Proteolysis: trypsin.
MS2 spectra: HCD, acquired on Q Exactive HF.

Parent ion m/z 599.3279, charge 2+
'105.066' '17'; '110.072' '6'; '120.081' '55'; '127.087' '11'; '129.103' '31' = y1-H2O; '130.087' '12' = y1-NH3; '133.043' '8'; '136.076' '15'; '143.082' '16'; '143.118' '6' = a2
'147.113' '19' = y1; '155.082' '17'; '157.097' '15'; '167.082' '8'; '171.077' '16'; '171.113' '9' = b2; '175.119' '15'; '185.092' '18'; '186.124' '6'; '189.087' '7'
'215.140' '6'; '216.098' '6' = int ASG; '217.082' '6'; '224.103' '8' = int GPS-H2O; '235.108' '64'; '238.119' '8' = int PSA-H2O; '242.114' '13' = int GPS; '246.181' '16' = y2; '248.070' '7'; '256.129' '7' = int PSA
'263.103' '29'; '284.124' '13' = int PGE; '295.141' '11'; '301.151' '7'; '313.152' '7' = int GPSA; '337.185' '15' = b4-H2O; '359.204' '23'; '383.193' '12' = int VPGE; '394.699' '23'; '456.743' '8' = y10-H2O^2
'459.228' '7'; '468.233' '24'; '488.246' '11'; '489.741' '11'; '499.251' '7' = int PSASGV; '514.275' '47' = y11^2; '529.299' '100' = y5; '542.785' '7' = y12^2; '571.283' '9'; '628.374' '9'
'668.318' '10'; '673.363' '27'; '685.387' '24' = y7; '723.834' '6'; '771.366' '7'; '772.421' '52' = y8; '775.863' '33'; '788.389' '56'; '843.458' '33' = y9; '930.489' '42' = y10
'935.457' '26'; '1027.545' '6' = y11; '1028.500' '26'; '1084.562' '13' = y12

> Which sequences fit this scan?
IGPSASGVPGEVK (confidence 99%)